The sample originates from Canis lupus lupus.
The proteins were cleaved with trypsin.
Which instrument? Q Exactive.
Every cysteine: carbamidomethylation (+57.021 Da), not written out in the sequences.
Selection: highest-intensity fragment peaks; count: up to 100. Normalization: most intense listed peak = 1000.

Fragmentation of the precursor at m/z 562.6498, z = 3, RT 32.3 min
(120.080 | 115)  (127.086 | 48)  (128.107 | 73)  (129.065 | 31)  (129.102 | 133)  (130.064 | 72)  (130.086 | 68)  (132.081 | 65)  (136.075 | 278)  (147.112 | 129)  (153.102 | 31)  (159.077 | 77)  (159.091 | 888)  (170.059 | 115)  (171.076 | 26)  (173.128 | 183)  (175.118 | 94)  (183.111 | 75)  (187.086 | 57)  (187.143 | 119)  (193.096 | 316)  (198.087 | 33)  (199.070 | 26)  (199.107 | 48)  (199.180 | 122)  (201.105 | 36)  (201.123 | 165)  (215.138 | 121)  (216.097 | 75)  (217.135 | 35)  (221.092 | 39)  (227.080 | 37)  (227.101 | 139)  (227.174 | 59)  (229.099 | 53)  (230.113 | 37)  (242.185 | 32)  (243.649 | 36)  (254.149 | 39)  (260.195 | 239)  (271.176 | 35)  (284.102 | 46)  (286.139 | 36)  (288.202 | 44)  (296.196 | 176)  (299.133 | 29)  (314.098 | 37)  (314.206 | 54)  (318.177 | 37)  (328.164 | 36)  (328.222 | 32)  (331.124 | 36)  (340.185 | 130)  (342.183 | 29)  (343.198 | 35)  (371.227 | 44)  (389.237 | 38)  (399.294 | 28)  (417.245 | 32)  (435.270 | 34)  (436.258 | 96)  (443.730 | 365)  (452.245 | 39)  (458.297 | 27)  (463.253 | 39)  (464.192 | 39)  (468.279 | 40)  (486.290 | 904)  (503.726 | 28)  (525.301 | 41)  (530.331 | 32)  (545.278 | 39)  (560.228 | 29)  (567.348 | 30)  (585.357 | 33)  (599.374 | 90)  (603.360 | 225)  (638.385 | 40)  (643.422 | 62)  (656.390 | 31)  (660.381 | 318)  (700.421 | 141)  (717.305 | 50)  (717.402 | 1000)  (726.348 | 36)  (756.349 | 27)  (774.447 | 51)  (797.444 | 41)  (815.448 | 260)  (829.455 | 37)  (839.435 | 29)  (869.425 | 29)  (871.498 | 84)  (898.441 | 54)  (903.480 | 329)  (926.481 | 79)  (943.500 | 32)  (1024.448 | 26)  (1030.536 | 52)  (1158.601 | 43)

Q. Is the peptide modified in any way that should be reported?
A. Modifications to report: none.

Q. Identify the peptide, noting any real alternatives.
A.
- VTILTGASQDTIPELK (prob. 0.99)

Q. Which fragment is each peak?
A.
mz,ion
147.112,y1 +K
260.195,y2 +L
389.237,y3 +E
486.290,y4 +P
243.649,y4++
599.374,y5 +I
700.421,y6 +T
815.448,y7 +D
943.500,y8 +Q
1030.536,y9 +S
1158.601,y11 +GA
201.123,b2 +VT
314.206,b3 +I
585.357,b6 +LTG
656.390,b7 +A
129.102,y1-H2O
130.086,y1-NH3
242.185,y2-H2O
371.227,y3-H2O
468.279,y4-H2O
797.444,y7-H2O
926.481,y8-NH3
463.253,y8-H2O++
183.111,b2-H2O
296.196,b3-H2O
567.348,b6-H2O
638.385,b7-H2O
173.128,a2
198.087,int(GAS-H2O)
216.097,int(GAS)
230.113,int(TGA)
328.222,int(TIL)
331.124,int(SQD)
340.185,int(IPE)
343.198,int(LTGA)

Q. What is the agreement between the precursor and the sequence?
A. We calculate m/z 562.6488, so the error is +1.7 ppm.

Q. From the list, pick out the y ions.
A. y1, y2, y3, y4, y5, y6, y7, y8, y9 and y11.

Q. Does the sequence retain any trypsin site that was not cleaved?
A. It has none.